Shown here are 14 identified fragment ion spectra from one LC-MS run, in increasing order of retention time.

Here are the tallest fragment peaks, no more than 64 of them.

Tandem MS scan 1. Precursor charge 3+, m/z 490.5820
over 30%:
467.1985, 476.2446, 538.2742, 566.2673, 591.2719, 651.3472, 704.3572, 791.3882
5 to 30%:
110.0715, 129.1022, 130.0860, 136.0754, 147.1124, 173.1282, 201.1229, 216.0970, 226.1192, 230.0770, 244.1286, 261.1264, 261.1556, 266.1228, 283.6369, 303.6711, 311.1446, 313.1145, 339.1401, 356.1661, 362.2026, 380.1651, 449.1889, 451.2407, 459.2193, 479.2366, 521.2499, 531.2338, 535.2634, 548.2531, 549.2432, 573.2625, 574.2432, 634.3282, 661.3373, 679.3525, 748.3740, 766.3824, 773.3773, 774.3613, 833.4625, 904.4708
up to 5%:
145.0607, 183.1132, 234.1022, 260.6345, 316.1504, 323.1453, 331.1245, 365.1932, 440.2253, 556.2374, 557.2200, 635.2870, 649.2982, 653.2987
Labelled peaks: H immonium at 110.0715; y_1-H2O at 129.1022; y_1-NH3 at 130.0860; b_2 at 145.0607; y_1 at 147.1124; internal LS-CO at 173.1282; internal LS-H2O at 183.1132; internal LS at 201.1229; internal NT at 216.0970; internal DN at 230.0770; b_5²⁺ at 234.1022; y_2-NH3 at 244.1286; y_2 at 261.1556; internal HQ at 266.1228; b_6²⁺ at 283.6369; a_4 at 311.1446; internal DNT-H2O at 313.1145; internal SLD at 316.1504; internal GHQ at 323.1453; internal DNT at 331.1245; b_4 at 339.1401; y_3 at 362.2026; internal HQV at 365.1932; internal GGHQ at 380.1651; b_5-H2O at 449.1889; y_4-NH3 at 459.2193; b_5 at 467.1985; y_4 at 476.2446; a_6 at 538.2742; b_6-H2O at 548.2531; b_6-NH3 at 549.2432; b_6 at 566.2673; y_5-H2O at 573.2625; y_5-NH3 at 574.2432; y_5 at 591.2719; b_7-H2O at 661.3373; b_7 at 679.3525; y_6 at 704.3572; b_8-H2O at 748.3740; b_8 at 766.3824; y_7-H2O at 773.3773; y_7-NH3 at 774.3613; y_7 at 791.3882; y_8 at 904.4708
Candidate: SGGHQVLSLDNTNK
How sure: almost certain
Molecular formula: C60H100N20O23

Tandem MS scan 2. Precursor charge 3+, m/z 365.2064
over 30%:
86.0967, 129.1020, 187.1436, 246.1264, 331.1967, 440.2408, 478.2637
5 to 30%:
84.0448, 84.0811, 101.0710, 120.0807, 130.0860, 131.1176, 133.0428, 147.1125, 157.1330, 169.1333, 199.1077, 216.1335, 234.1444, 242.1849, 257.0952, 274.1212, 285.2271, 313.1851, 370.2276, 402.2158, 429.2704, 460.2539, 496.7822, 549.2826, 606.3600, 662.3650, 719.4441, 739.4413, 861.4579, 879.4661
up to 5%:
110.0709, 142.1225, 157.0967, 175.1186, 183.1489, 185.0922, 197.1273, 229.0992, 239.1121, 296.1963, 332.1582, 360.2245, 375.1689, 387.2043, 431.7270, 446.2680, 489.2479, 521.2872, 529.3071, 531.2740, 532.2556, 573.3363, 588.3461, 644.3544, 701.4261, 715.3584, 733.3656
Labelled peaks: K-NH3 immonium at 84.0811; L/I immonium at 86.0967; F immonium at 120.0807; y_1-H2O at 129.1020; y_1-NH3 at 130.0860; C(cam) immonium at 133.0428; y_1 at 147.1125; y_3-H2O²⁺ at 157.0967; internal PS at 185.0922; a_2 at 187.1436; b_2-H2O at 197.1273; y_2-H2O at 216.1335; y_2 at 234.1444; internal LK at 242.1849; internal LC[Carbamidomethyl]-CO at 246.1264; internal LC[Carbamidomethyl] at 274.1212; y_3-H2O at 313.1851; y_3 at 331.1967; internal FPS at 332.1582; y_6²⁺ at 360.2245; b_3 at 375.1689; internal LC[Carbamidomethyl]L at 387.2043; internal C[Carbamidomethyl]LK at 402.2158; y_7-NH3²⁺ at 431.7270; y_7²⁺ at 440.2408; y_4-H2O at 460.2539; y_4 at 478.2637; y_8²⁺ at 496.7822; internal C[Carbamidomethyl]LKF at 549.2826; y_5-H2O at 588.3461; y_5 at 606.3600; y_6-H2O at 701.4261; y_6 at 719.4441; y_7-H2O at 861.4579; y_7 at 879.4661
Candidate: TLC[Carbamidomethyl]LKFPSK
How sure: almost certain
Molecular formula: C50H84N12O13S

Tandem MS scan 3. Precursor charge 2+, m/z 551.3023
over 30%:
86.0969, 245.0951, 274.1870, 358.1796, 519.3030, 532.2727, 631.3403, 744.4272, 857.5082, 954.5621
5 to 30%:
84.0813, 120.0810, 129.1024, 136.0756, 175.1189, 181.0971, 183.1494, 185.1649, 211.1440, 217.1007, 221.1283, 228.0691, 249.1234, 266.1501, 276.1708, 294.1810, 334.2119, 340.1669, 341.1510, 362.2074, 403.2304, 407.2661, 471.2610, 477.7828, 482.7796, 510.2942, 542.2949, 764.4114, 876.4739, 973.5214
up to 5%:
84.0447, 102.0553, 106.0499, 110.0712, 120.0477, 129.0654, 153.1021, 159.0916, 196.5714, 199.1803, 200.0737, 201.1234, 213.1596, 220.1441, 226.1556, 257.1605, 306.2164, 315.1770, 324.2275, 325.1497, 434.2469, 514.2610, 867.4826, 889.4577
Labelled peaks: E-H2O immonium at 84.0447; L/I immonium at 86.0969; E immonium at 102.0553; a_1 at 120.0477; y_1 at 175.1189; b_2-CH4SO at 181.0971; internal PL-CO at 183.1494; internal LV-CO at 185.1649; internal PL at 211.1440; internal LV at 213.1596; a_2 at 217.1007; b_2 at 245.0951; y_2-NH3 at 257.1605; y_2 at 274.1870; b_3-CH4SO at 294.1810; internal PLL at 324.2275; b_3-H2O at 340.1669; b_3 at 358.1796; y_3 at 403.2304; b_4-CH4SO at 407.2661; b_4 at 471.2610; y_8²⁺ at 477.7828; y_4-H2O at 514.2610; p-CH4SO²⁺ at 519.3030; y_4 at 532.2727; p-H2O²⁺ at 542.2949; y_5 at 631.3403; y_6 at 744.4272; y_7 at 857.5082; y_8 at 954.5621
Candidate: M[Oxidation]PLLVEEVR
How sure: almost certain
Molecular formula: C48H84N12O15S

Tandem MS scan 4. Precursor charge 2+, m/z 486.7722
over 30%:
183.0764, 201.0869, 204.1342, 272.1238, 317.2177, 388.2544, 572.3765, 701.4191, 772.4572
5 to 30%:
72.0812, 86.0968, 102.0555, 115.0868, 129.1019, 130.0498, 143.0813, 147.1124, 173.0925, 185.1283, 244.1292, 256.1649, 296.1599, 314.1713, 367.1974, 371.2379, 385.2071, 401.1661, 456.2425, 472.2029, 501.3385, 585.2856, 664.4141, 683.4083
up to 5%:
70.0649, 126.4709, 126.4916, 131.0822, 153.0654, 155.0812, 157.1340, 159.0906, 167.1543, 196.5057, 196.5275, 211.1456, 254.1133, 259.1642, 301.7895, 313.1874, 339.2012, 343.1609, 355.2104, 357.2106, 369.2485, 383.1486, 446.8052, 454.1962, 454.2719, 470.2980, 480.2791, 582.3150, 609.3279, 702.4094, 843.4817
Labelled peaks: L/I immonium at 86.0968; a_1 at 102.0555; internal AA-CO at 115.0868; y_1-H2O at 129.1019; b_1 at 130.0498; internal AA at 143.0813; y_1 at 147.1124; internal AL-CO at 157.1340; a_2 at 173.0925; b_2-H2O at 183.0764; internal AL at 185.1283; b_2 at 201.0869; y_2 at 204.1342; a_3 at 244.1292; b_3-H2O at 254.1133; internal ALA at 256.1649; b_3 at 272.1238; internal EAL-H2O at 296.1599; internal EAL at 314.1713; y_3 at 317.2177; internal AAEA at 343.1609; internal ALAL at 369.2485; internal AEAL at 385.2071; y_4 at 388.2544; b_4 at 401.1661; b_5-H2O at 454.1962; b_5 at 472.2029; y_5 at 501.3385; y_6 at 572.3765; b_6 at 585.2856; y_7-H2O at 683.4083; y_7 at 701.4191; y_8 at 772.4572
Candidate: [Acetyl]-SAAEALALGK
How sure: almost certain
Molecular formula: C42H73N11O15

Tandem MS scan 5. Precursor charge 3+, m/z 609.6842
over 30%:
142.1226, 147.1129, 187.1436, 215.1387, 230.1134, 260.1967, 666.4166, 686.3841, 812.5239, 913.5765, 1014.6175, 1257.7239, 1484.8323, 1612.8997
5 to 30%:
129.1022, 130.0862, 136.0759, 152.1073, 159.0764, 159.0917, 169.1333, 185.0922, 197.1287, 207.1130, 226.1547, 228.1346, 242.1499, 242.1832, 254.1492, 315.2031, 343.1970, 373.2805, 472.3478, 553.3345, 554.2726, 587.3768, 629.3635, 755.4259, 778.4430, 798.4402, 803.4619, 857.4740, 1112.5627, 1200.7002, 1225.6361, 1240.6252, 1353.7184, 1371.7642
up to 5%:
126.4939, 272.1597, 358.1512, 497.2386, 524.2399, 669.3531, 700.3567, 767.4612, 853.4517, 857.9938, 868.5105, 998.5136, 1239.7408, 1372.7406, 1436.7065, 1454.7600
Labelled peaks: y_1-H2O at 129.1022; y_1-NH3 at 130.0862; y_1 at 147.1129; internal TG at 159.0764; W immonium at 159.0917; y_3²⁺ at 187.1436; b_2-H2O at 197.1287; b_2 at 215.1387; internal PK at 226.1547; internal LN at 228.1346; internal TGA at 230.1134; internal GAL at 242.1499; b_3-H2O at 254.1492; y_2 at 260.1967; b_3 at 272.1597; a_4 at 315.2031; b_4 at 343.1970; internal NGW at 358.1512; y_3 at 373.2805; y_4 at 472.3478; internal PKDVI at 553.3345; y_5 at 587.3768; y_11²⁺ at 629.3635; internal PKDVIL at 666.4166; b_13-H2O²⁺ at 669.3531; y_12²⁺ at 686.3841; y_14²⁺ at 778.4430; y_15-NH3²⁺ at 798.4402; y_7 at 812.5239; y_16²⁺ at 857.4740; y_8 at 913.5765; y_9 at 1014.6175; b_11 at 1112.5627; y_10 at 1200.7002; y_11 at 1257.7239; y_12 at 1371.7642; b_14 at 1454.7600; y_13 at 1484.8323; y_15 at 1612.8997
Candidate: LTGALNGWTTPKDVILK
How sure: almost certain
Molecular formula: C84H139N21O24

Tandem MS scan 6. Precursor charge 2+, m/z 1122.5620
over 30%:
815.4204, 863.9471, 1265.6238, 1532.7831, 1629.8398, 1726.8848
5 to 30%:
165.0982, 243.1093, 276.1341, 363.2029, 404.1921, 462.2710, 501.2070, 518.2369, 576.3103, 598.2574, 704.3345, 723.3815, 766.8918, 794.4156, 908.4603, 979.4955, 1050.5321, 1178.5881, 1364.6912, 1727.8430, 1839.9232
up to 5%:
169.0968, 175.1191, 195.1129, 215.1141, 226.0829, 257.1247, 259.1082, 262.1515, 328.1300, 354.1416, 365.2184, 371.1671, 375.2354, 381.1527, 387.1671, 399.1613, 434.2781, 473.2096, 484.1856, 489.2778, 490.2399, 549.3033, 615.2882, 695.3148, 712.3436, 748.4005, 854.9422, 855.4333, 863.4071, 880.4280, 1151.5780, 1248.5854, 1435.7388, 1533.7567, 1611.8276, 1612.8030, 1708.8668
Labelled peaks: internal PA at 169.0968; y_1 at 175.1191; internal PP at 195.1129; internal QN-CO at 215.1141; internal QN at 243.1093; internal QQ at 257.1247; b_2-NH3 at 259.1082; y_2 at 262.1515; b_2 at 276.1341; internal PPPA at 363.2029; internal PPAV at 365.2184; internal QQN at 371.1671; y_3 at 375.2354; b_3-NH3 at 387.1671; b_3 at 404.1921; internal PPPAV at 462.2710; y_4 at 489.2778; a_4 at 490.2399; b_4-NH3 at 501.2070; b_4 at 518.2369; internal PPPAVS at 549.3033; y_5 at 576.3103; b_5-NH3 at 598.2574; b_5 at 615.2882; b_6-NH3 at 695.3148; b_6 at 712.3436; y_6 at 723.3815; y_15²⁺ at 766.8918; y_7 at 794.4156; y_16²⁺ at 815.4204; y_17-H2O²⁺ at 854.9422; y_17-NH3²⁺ at 855.4333; b_8-NH3 at 863.4071; y_17²⁺ at 863.9471; b_8 at 880.4280; y_8 at 908.4603; b_9 at 979.4955; y_10 at 1050.5321; y_11 at 1178.5881; b_12 at 1265.6238; y_13 at 1364.6912; y_14 at 1435.7388; y_15 at 1532.7831; y_16-H2O at 1611.8276; y_16-NH3 at 1612.8030; y_16 at 1629.8398; y_17-H2O at 1708.8668; y_17 at 1726.8848
Candidate: FQQNPPPAVSQAANAFSNLSR
How sure: almost certain
Molecular formula: C98H150N30O31

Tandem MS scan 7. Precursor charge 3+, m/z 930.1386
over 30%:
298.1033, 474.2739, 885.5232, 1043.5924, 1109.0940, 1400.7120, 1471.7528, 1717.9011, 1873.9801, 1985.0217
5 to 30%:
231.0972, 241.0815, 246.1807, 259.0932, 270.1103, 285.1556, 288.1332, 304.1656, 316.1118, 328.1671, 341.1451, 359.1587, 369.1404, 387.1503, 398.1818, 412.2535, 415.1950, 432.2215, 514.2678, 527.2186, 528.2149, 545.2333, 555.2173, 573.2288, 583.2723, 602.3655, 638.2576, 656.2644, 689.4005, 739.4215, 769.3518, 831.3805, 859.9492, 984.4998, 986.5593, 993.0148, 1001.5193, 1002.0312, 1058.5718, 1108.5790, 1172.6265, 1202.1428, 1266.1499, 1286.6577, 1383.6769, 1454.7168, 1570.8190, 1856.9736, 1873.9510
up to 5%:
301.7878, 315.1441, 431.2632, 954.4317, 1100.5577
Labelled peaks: a_2 at 231.0972; b_2-H2O at 241.0815; y_2 at 246.1807; b_2 at 259.0932; internal QGV at 285.1556; internal WT at 288.1332; b_3-H2O at 298.1033; internal GVF at 304.1656; internal GAW at 315.1441; b_3 at 316.1118; internal PMV at 328.1671; b_4-H2O at 369.1404; b_4 at 387.1503; internal PVSK at 412.2535; internal QGVF at 432.2215; y_4 at 474.2739; a_5 at 545.2333; b_5-H2O at 555.2173; b_5 at 573.2288; y_5 at 602.3655; b_6-H2O at 656.2644; y_6 at 689.4005; b_7-H2O at 769.3518; y_8 at 885.5232; b_9-H2O at 954.4317; y_9 at 986.5593; y_19-NH3²⁺ at 993.0148; y_19²⁺ at 1001.5193; y_10 at 1043.5924; y_21²⁺ at 1108.5790; y_11 at 1172.6265; y_12 at 1286.6577; y_13-NH3 at 1383.6769; y_13 at 1400.7120; y_14-NH3 at 1454.7168; y_14 at 1471.7528; y_15 at 1570.8190; y_16 at 1717.9011; y_18-NH3 at 1856.9736; y_18 at 1873.9801; y_19-NH3 at 1985.0217
Candidate: EEGAWTIQGVFVANNEGTPVSKPMVK
How sure: almost certain
Molecular formula: C124H194N32O39S

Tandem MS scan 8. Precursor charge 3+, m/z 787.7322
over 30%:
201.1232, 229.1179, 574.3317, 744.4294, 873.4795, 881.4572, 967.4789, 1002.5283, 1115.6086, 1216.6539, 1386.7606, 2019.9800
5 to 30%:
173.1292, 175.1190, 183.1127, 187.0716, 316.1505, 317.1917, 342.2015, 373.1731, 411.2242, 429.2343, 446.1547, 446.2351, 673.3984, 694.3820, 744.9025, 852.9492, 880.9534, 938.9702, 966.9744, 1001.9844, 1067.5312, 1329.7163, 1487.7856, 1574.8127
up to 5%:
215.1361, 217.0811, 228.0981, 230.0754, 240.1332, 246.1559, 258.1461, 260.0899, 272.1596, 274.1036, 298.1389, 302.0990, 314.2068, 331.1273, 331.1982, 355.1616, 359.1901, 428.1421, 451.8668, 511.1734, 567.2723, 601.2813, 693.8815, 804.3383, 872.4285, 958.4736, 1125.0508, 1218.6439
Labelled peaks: y_1 at 175.1190; internal GE at 187.0716; a_2 at 201.1232; internal ES at 217.0811; b_2 at 229.1179; internal GDG at 230.0754; internal KE-H2O at 240.1332; y_2 at 246.1559; internal KE at 258.1461; internal TGL at 272.1596; internal GES at 274.1036; internal DLS-H2O at 298.1389; internal DGE at 302.0990; a_3 at 314.2068; internal DLS at 316.1505; y_3 at 317.1917; b_3 at 342.2015; internal STGL at 359.1901; internal DLSG at 373.1731; b_4-H2O at 411.2242; b_4 at 429.2343; y_4 at 446.2351; y_5 at 574.3317; b_6 at 601.2813; y_6 at 673.3984; y_13²⁺ at 693.8815; y_7 at 744.4294; y_17-NH3²⁺ at 872.4285; y_8 at 873.4795; y_17²⁺ at 880.9534; b_19²⁺ at 958.4736; y_19²⁺ at 966.9744; y_20-NH3²⁺ at 1001.9844; y_9 at 1002.5283; y_10 at 1115.6086; y_11 at 1216.6539; y_12 at 1329.7163; y_13 at 1386.7606; y_14 at 1487.7856; y_20 at 2019.9800
Candidate: LDLSGDGESTGLTLEEAVKEAAR
How sure: almost certain
Molecular formula: C98H165N27O40

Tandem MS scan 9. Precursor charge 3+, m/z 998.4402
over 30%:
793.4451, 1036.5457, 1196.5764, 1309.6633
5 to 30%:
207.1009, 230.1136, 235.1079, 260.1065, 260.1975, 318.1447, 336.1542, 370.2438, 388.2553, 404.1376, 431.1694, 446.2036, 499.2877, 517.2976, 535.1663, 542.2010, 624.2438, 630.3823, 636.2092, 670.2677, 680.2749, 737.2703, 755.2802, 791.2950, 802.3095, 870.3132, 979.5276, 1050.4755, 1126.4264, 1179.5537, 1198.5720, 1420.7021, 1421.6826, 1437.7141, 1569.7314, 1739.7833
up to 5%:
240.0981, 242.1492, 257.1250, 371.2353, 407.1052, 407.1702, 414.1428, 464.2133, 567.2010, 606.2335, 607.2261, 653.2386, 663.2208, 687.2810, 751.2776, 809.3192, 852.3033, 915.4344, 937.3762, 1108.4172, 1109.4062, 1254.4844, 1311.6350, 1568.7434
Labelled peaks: internal TQ at 230.1136; b_2 at 235.1079; internal QI at 242.1492; internal QQ at 257.1250; internal MQ at 260.1065; y_2 at 260.1975; b_3-H2O at 318.1447; b_3 at 336.1542; y_3-H2O at 370.2438; y_3 at 388.2553; internal C[Carbamidomethyl]GW at 404.1376; internal C[Carbamidomethyl]MD at 407.1052; internal GWY at 407.1702; internal QGNM at 431.1694; b_4-H2O at 446.2036; b_4 at 464.2133; y_4-H2O at 499.2877; y_4 at 517.2976; internal QC[Carbamidomethyl]MD at 535.1663; internal C[Carbamidomethyl]GWY at 567.2010; b_5-H2O at 606.2335; b_5 at 624.2438; y_5 at 630.3823; b_6-H2O at 737.2703; b_6 at 755.2802; y_6 at 793.4451; b_7-H2O at 852.3033; b_7 at 870.3132; y_7 at 979.5276; y_8 at 1036.5457; b_9-H2O at 1108.4172; b_9-NH3 at 1109.4062; b_9 at 1126.4264; y_9-NH3 at 1179.5537; y_9 at 1196.5764; b_10 at 1254.4844; y_10 at 1309.6633; y_11-NH3 at 1420.7021; y_11 at 1437.7141; y_12 at 1568.7434
Candidate: SFTQC[Carbamidomethyl]MDQQQGNMQIC[Carbamidomethyl]GWYLEQLK
How sure: almost certain
Molecular formula: C127H193N35O41S4

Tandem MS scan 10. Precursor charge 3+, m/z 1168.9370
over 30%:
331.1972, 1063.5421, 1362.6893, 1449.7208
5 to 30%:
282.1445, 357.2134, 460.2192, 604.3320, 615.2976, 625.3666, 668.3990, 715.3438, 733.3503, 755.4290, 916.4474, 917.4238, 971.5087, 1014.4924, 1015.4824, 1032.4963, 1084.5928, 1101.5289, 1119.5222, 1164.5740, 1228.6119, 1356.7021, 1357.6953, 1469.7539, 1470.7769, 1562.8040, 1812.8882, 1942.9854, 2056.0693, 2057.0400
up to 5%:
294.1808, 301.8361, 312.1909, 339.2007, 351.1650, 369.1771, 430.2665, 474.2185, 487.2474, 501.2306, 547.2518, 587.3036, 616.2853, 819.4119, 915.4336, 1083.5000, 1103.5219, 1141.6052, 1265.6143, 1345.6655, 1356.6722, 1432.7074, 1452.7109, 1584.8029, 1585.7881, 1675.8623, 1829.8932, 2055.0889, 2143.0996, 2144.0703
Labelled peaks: internal LPT-H2O at 294.1808; internal LPT at 312.1909; y_3 at 331.1972; b_3-H2O at 339.2007; b_3 at 357.2134; y_4 at 430.2665; internal PFSQ at 460.2192; internal PFSQS at 547.2518; y_6-NH3 at 587.3036; y_6 at 604.3320; internal PTLSTD at 615.2976; b_6 at 668.3990; b_7 at 755.4290; y_8 at 819.4119; b_9 at 971.5087; y_10 at 1063.5421; b_10 at 1084.5928; b_11 at 1141.6052; y_11 at 1164.5740; y_12 at 1265.6143; y_13-NH3 at 1345.6655; b_14 at 1356.7021; b_14 isotope at 1357.6953; y_13 at 1362.6893; y_14-NH3 at 1432.7074; y_14 at 1449.7208; y_15 at 1562.8040; b_16 at 1584.8029; y_16 at 1675.8623; b_19-NH3 at 1812.8882; b_19 at 1829.8932; b_20 at 1942.9854; b_21 at 2056.0693; b_22 at 2143.0996
Candidate: KDLPTLSTDIGSGAIDSSALISPTTPFSQSSVPSK
How sure: almost certain
Molecular formula: C152H250N38O56

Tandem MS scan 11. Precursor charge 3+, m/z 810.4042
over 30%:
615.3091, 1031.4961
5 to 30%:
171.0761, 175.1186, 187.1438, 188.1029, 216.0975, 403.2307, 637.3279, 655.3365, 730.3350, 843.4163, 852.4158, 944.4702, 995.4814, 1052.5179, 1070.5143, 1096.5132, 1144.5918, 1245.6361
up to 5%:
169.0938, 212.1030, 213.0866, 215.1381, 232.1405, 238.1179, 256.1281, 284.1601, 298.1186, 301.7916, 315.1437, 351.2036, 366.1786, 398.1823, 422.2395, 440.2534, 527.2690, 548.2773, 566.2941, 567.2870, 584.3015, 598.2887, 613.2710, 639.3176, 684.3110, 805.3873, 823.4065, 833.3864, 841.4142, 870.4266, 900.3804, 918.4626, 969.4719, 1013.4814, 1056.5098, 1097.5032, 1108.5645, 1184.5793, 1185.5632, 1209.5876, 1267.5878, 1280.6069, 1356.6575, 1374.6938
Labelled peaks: y_1 at 175.1186; internal TI-CO at 187.1438; a_2 at 188.1029; internal DP at 213.0866; internal TI at 215.1381; b_2 at 216.0975; internal PAS-H2O at 238.1179; internal PAS at 256.1281; internal QW at 315.1437; b_4-H2O at 366.1786; y_3 at 403.2307; b_6-H2O at 566.2941; b_6-NH3 at 567.2870; b_6 at 584.3015; y_5-NH3 at 598.2887; y_5 at 615.3091; b_7-H2O at 637.3279; b_7 at 655.3365; y_6 at 730.3350; y_7 at 843.4163; b_9-H2O at 852.4158; b_9 at 870.4266; y_8 at 944.4702; y_9-H2O at 1013.4814; y_9 at 1031.4961; b_10 at 1056.5098; y_10 at 1144.5918; b_11 at 1184.5793; y_11 at 1245.6361; b_12-H2O at 1267.5878; y_12-NH3 at 1356.6575
Candidate: NTPASLASQWQTISTLDPDLDR
How sure: almost certain
Molecular formula: C104H165N29O38

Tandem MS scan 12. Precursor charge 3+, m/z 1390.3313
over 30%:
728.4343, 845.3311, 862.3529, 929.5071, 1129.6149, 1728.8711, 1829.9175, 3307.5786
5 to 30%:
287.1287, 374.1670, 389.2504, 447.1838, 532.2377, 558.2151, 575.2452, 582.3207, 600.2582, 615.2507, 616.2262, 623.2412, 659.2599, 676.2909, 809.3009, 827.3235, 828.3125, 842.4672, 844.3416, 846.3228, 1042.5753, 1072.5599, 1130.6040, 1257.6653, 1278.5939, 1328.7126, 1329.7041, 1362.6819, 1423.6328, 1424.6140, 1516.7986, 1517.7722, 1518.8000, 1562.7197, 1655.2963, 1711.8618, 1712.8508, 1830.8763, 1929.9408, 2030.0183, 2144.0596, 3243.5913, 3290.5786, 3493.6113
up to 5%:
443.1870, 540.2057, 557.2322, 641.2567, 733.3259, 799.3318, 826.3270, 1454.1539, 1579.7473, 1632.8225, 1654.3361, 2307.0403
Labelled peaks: b_4 at 374.1670; y_3 at 389.2504; b_5-H2O at 443.1870; internal PSFAE at 532.2377; b_6-H2O at 557.2322; b_6-NH3 at 558.2151; b_6 at 575.2452; internal PLENK at 582.3207; internal PDSTAQ at 600.2582; b_7-NH3 at 659.2599; b_7 at 676.2909; y_6 at 728.4343; y_7 at 842.4672; b_9-H2O at 844.3416; b_9-NH3 at 845.3311; b_9 at 862.3529; y_8 at 929.5071; y_9 at 1042.5753; y_20²⁺ at 1072.5599; y_10 at 1129.6149; y_11 at 1257.6653; y_12 at 1328.7126; y_14 at 1516.7986; y_31²⁺ at 1654.3361; y_16-NH3 at 1711.8618; y_16-NH3 isotope at 1712.8508; y_16 at 1728.8711; y_17 at 1829.9175; y_19 at 2030.0183; y_20 at 2144.0596; y_31-NH3 at 3290.5786; y_31 at 3307.5786
Candidate: TQGSSNTGEPSFAETIM[Oxidation]SALNTVTPDSTAQSISNPLENKK
How sure: highly likely
Molecular formula: C173H282N48O69S

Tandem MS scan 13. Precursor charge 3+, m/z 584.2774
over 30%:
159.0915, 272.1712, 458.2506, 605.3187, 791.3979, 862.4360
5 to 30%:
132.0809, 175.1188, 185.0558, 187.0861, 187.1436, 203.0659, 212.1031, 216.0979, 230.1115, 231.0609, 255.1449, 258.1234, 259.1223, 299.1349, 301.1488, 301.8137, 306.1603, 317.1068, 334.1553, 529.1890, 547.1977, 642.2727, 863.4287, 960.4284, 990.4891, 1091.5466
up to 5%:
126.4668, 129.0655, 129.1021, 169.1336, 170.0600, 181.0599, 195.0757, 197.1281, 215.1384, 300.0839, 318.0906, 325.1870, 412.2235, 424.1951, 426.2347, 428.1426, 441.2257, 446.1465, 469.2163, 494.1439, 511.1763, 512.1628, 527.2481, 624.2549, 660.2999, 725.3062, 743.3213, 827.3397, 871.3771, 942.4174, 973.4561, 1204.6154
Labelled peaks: W immonium at 159.0915; y_1 at 175.1188; internal TI-CO at 187.1436; internal TI-H2O at 197.1281; a_2 at 203.0659; internal QT-H2O at 212.1031; internal TI at 215.1384; internal SQ at 216.0979; internal QT at 230.1115; b_2 at 231.0609; y_2-NH3 at 255.1449; internal AW at 258.1234; y_2 at 272.1712; b_3-H2O at 300.0839; internal TQA at 301.1488; internal WF-CO at 306.1603; b_3 at 318.0906; internal WF at 334.1553; b_4-H2O at 428.1426; y_3-NH3 at 441.2257; b_4 at 446.1465; y_3 at 458.2506; b_5-H2O at 529.1890; b_5 at 547.1977; y_4 at 605.3187; b_6-H2O at 642.2727; b_7-H2O at 743.3213; y_5 at 791.3979; y_6 at 862.4360; b_8-H2O at 871.3771; b_9-H2O at 942.4174; b_9 at 960.4284; y_7-NH3 at 973.4561; y_7 at 990.4891; y_8 at 1091.5466; y_9 at 1204.6154
Candidate: DDSQTITQAWFWPR
How sure: almost certain
Molecular formula: C80H111N21O24

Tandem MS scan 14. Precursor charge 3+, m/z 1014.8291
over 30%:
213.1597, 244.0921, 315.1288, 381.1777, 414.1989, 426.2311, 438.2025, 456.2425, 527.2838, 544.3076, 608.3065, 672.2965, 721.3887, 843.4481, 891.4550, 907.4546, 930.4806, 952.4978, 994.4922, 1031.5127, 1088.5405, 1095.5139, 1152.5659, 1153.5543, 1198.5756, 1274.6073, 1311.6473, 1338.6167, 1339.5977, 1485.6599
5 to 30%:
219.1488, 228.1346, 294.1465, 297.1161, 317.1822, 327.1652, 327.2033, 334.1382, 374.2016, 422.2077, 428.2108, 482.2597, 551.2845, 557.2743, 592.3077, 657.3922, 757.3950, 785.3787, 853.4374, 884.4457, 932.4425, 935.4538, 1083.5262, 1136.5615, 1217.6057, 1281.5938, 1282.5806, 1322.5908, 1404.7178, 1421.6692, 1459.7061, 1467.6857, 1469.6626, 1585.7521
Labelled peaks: b_2 at 213.1597; internal IN at 228.1346; internal NE at 244.0921; y_2 at 294.1465; internal NEA-H2O at 297.1161; internal NEA at 315.1288; y_3-CH4SO at 317.1822; internal PTQ at 327.1652; b_3 at 327.2033; internal FGE at 334.1382; y_4-CH4SO at 374.2016; y_3 at 381.1777; internal PTQV at 426.2311; internal INEA at 428.2108; y_4 at 438.2025; b_4 at 456.2425; b_5 at 527.2838; y_6-CH4SO at 544.3076; y_5 at 551.2845; internal PTQVM at 557.2743; y_6 at 608.3065; y_7-CH4SO at 657.3922; internal PTQVMD at 672.2965; y_7 at 721.3887; b_8 at 853.4374; y_9 at 907.4546; y_10-CH4SO at 930.4806; b_9 at 952.4978; y_10 at 994.4922; y_11 at 1095.5139; y_12 at 1152.5659; b_11 at 1198.5756; y_13 at 1281.5938; b_12 at 1311.6473; y_14 at 1338.6167; y_15-H2O at 1467.6857; y_15 at 1485.6599
Candidate: VINEAPTQVMDIFVFGEGTSGELGLGSM[Oxidation]K
How sure: almost certain
Molecular formula: C133H212N32O45S2

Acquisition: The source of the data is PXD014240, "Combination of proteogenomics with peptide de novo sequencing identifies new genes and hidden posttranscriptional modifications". Sample source (organism): Sordaria macrospora. The sample: strain: R19027 (wild type); genotype: wild type; genome: PRJNA391581; material: mycelium; time: 7 days; medium: BMM liquid medium; method: trypsin digestion, pH 8. Digestion: trypsin.